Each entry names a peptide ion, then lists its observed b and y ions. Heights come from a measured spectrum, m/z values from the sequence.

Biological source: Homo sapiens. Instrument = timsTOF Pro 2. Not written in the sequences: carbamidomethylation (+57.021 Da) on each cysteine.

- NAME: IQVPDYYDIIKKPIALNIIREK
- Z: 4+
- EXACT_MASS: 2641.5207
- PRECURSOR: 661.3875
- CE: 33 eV
Product m/z int         annotation
===================================
341.218     1.000       b3
711.961     0.968       y12 2+
242.150     0.916       b2
885.552     0.786       y7
825.045     0.747       y14 2+
1151.662    0.727       y19 2+
647.914     0.721       y11 2+
879.495     0.721       b15 2+
882.559     0.675       y15 2+
553.298     0.662       b5
716.361     0.604       b6
583.866     0.597       y10 2+
964.091     0.591       y16 2+
432.257     0.571       y3
443.279     0.520       y7 2+
545.341     0.474       y4
879.425     0.455       b7
1107.536    0.428       b9
1166.726    0.396       y10
658.425     0.364       y5
772.468     0.344       y6
956.589     0.344       y8
1045.622    0.312       y17 2+
1103.136    0.279       y18 2+
1069.673    0.266       y9
768.503     0.253       y13 2+
1422.916    0.201       y12
1294.821    0.143       y11

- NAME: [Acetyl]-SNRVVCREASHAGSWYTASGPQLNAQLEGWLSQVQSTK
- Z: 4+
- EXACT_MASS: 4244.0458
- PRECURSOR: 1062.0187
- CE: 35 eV
Product m/z int         annotation
===================================
777.410     1.000       y7
562.320     0.675       y5
1133.595    0.540       y10
248.160     0.495       y2
890.494     0.475       y8
335.193     0.470       y3
690.378     0.455       y6
1262.638    0.270       y11
463.251     0.250       y4
1503.780    0.215       y13

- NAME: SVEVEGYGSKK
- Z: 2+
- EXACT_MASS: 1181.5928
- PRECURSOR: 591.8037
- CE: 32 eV
Product m/z int         annotation
===================================
867.457     1.000       y8
639.346     0.840       y6
768.389     0.639       y7
316.150     0.493       b3
362.240     0.446       y3
415.219     0.441       b4
582.325     0.427       y5
996.500     0.371       y9
419.261     0.366       y4
544.261     0.249       b5

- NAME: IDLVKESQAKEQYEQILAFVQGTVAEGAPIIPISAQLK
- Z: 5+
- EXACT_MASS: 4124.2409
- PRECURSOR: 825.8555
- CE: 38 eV
Product m/z int         annotation
===================================
756.461     1.000       y7
378.734     0.793       y7 2+
342.202     0.629       b3
540.345     0.625       y10 2+
1395.240    0.596       b25 2+
951.994     0.587       b16 2+
1020.080    0.568       y20 2+
435.276     0.559       y8 2+
546.325     0.521       y5
897.012     0.507       y18 2+
575.863     0.498       y11 2+
1117.589    0.498       b19 2+
229.118     0.484       b2
766.901     0.484       b13 2+
869.545     0.484       y8
659.409     0.474       y6
982.630     0.455       y9
1044.055    0.455       b18 2+
1150.719    0.451       y11
441.271     0.441       b4
1079.682    0.432       y10
1008.536    0.427       b17 2+
804.472     0.423       y16 2+
895.452     0.413       b15 2+
1407.821    0.413       y14
1336.783    0.394       y13
1310.187    0.390       b23 2+
1112.631    0.375       b10
785.440     0.366       b7
698.408     0.343       b6
1167.123    0.343       b20 2+
832.983     0.319       y17 2+
459.293     0.305       y4
569.366     0.296       b5
946.546     0.296       y19 2+
1259.663    0.296       b22 2+
1231.152    0.272       b21 2+
1207.741    0.150       y12
984.536     0.146       b9